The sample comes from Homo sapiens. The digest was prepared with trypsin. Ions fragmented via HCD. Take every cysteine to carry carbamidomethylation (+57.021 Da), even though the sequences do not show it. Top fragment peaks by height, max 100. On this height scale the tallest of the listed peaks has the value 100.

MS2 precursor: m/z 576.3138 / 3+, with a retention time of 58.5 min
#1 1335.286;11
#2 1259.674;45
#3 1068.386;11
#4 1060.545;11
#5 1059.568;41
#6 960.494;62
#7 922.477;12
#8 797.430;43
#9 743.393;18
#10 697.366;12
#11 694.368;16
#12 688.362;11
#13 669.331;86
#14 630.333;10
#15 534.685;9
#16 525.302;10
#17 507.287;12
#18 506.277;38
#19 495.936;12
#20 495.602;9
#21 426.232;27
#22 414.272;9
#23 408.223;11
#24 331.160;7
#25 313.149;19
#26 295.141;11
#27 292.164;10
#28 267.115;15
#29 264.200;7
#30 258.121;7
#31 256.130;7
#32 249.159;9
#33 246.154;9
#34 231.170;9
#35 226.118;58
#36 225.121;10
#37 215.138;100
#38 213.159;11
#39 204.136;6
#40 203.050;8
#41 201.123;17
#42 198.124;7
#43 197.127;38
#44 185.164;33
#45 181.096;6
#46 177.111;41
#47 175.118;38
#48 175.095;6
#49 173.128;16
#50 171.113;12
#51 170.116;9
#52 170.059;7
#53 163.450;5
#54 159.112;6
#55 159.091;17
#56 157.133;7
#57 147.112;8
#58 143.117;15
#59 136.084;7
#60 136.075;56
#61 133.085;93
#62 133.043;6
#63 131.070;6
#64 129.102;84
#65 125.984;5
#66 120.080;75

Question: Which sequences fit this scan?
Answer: ELPQSIVYKYMSIR
Confidence: 0.99

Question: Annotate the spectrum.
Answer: immonium Y at 136.075; y_1 at 175.118; a_2 at 215.138; b_2-H2O at 225.121; int(PQS-H2O) at 295.141; int(PQS) at 313.149; int(LPQS) at 426.232; y_12^3+ at 495.602; y_12^3+ isotope at 495.936; y_4 at 506.277; int(PQSIV) at 525.302; y_10^2+ at 630.333; y_5 at 669.331; int(PQSIVY) at 688.362; y_11^2+ at 694.368; y_6 at 797.430; y_7 at 960.494; y_8 at 1059.568; y_10 at 1259.674